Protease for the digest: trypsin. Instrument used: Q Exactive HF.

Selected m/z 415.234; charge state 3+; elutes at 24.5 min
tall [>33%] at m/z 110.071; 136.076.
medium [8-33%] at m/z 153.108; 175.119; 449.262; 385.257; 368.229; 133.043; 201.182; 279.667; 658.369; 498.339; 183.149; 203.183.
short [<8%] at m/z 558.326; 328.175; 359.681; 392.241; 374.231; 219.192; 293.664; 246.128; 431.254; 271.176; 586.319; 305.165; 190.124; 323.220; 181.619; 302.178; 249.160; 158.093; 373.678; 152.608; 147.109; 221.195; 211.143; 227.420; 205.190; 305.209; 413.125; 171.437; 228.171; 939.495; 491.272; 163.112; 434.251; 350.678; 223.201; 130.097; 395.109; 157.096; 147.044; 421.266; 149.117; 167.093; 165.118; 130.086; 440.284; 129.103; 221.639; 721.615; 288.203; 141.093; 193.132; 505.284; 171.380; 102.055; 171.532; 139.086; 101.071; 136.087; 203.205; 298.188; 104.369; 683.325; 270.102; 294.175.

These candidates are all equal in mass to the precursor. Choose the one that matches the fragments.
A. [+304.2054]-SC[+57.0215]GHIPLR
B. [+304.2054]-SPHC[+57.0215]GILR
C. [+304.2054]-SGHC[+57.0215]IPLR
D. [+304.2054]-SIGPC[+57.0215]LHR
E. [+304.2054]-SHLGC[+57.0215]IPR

Option: C; peptide: [+304.2054]-SGHC[+57.0215]IPLR. Matching b and y ions: 7 for A, 3 for B, 11 for C, 2 for D and 4 for E.

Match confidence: 0.99
Ion assignments: 110.071 = Imm-H; 133.043 = Imm-C(cam); 158.093 = y1-17; 175.119 = y1; 183.149 = internal-IP-28; 193.132 = y3^2+; 211.143 = internal-IP; 271.176 = y2-17; 288.203 = y2; 293.664 = b3^2+; 368.229 = y3-17; 373.678 = b4^2+; 385.257 = y3; 392.241 = b1; 421.266 = a2; 431.254 = b2-18; 449.262 = b2; 498.339 = y4; 558.326 = a3; 586.319 = b3; 658.369 = y5